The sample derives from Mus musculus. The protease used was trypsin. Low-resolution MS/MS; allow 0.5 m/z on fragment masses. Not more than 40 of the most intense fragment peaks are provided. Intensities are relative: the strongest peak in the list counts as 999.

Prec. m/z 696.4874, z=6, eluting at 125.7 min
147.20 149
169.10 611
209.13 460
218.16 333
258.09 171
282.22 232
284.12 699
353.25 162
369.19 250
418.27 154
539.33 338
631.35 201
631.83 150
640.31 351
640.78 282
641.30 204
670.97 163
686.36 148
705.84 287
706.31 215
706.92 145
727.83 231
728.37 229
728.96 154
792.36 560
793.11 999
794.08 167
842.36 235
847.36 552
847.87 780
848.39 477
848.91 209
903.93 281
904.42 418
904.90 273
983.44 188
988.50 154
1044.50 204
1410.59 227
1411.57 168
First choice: AHC(+57.02)LSEVEHDTMPADLPAIAADFVEDQEVC(+57.02)KNYAEAK
Match probability: 90%
PTMs: carbamidomethylation on C3 and carbamidomethylation on C30
Elemental formula: C178H273N47O63S3
Backbone bonds with an ion: 13 of 36
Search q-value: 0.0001
From protein: Albumin (Alb, P07724)
Location: 311-347
Organism: Mus musculus
Peaks accounted for: 147.20 y1 | 218.16 y2 | 418.27 y4 | 983.44 y8 | 727.83 y12^2+ | 792.36 y13^2+ | 842.36 y14^2+ | 209.13 b2 | 369.19 b3 | 640.31 b11^2+ | 1410.59 b12 | 705.84 b12^2+ | 847.36 b15^2+ | 903.93 b16^2+ | 1411.57 b12 M+1